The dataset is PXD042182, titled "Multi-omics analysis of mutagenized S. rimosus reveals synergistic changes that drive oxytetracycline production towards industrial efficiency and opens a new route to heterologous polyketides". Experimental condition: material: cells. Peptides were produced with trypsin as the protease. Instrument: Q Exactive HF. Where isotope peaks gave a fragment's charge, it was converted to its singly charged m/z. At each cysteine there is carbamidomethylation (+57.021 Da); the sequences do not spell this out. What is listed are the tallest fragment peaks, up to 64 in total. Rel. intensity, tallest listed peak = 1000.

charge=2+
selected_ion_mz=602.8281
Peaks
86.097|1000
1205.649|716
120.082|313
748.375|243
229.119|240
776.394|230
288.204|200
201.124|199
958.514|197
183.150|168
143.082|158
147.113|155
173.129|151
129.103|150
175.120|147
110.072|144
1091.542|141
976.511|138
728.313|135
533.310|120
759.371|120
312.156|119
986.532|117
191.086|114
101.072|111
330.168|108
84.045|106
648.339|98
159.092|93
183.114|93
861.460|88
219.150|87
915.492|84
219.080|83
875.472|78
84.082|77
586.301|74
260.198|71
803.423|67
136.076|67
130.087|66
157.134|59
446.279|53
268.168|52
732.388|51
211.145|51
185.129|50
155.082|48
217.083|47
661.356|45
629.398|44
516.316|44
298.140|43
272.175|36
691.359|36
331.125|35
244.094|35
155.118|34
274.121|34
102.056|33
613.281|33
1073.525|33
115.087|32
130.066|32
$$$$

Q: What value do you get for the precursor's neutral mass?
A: From (m/z − 1.00728) × 2 we get 1203.642 Da.

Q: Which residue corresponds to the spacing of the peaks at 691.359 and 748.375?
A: Taking the difference yields 57.016, in agreement with glycine (G), residue mass 57.021.

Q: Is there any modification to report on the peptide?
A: No modification to report.

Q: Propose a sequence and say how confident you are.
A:
  FVPLGSGAGFPR (prob. 0.99)

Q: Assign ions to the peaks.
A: 175.12 -> y1, 272.18 -> y2, 691.36 -> y7, 748.38 -> y8, 861.46 -> y9, 958.51 -> y10, 219.15 -> a2, 268.17 -> internal PLG, 86.10 -> imm. L/I, 120.08 -> imm. F

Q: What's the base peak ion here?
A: Ion: imm. L/I. m/z: 86.097. Corresponds to the immonium ion of leucine or isoleucine.

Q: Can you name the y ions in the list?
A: y1, y2, y7, y8, y9 and y10.

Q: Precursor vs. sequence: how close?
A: The theoretical m/z is 602.8273, which gives an error of +1.3 ppm.

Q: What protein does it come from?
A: Cytochrome P450 107B1 (SRIMR7_06080, A0ABY3YZL4), residues 279 to 290.